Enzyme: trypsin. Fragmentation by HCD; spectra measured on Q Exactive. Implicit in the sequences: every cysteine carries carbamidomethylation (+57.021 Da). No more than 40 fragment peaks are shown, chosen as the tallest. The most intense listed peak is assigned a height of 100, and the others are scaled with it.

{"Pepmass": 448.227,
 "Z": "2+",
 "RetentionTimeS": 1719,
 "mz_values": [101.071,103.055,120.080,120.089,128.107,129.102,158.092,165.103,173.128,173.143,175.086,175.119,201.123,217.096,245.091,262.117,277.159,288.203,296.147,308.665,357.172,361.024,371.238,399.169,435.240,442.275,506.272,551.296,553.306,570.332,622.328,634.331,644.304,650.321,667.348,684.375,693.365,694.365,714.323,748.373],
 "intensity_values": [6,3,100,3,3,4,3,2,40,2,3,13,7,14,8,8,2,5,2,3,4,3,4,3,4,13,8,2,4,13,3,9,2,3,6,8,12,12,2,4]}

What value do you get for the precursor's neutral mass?
894.439 Da, from (m/z − 1.00728) × 2.

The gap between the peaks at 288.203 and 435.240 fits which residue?
The observed gap, 147.037, agrees with the residue mass of methionine (M) with oxidation, 147.035.

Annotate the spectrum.
175.119 y1; 288.203 y2; 435.240 y3; 506.272 y4; 634.331 y5; 748.373 y6; 262.117 b2; 158.092 y1-NH3; 371.238 y3-CH4SO; 442.275 y4-CH4SO; 570.332 y5-CH4SO; 684.375 y6-CH4SO; 245.091 b2-NH3; 101.071 Q immonium; 120.080 F immonium

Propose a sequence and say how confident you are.
FNQAM(ox)LR (secure, 99%)

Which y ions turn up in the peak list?
y1, y2, y3, y4, y5 and y6.

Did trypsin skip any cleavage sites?
It has none.